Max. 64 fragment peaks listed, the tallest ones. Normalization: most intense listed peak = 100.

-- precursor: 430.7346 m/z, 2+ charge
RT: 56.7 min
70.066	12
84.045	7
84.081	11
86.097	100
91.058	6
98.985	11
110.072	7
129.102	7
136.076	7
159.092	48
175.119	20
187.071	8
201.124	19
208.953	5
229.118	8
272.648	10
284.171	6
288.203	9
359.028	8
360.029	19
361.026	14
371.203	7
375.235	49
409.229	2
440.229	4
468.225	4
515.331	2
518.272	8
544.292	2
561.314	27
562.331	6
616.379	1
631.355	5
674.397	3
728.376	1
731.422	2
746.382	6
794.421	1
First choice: EGLWSLR - high, 99%
PTMs: none | Chemical formula: C39H61N11O11 | Monoisotopic mass: 859.4552 Da | Error: -0.6 ppm | Matched intensity: 65% | Backbone bonds with an ion: 6 of 6 | From protein: E1A-binding protein p400 (Ep400, Q8CHI8) | Species: Mus musculus
Interpreted peaks:
84.045,Imm-E-H2O
86.097,Imm-L/I
159.092,Imm-W
175.119,y1
187.071,b2
201.124,int SL
272.648,y4-NH3^2+
288.203,y2
375.235,y3
468.225,b4-H2O
544.292,y4-NH3
561.314,y4
674.397,y5
731.422,y6

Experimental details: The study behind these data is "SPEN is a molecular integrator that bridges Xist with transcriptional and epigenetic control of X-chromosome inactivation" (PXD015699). The analysed material came from Mus musculus. Proteolysis: trypsin. Instrument: Q Exactive HF-X; fragmentation: HCD.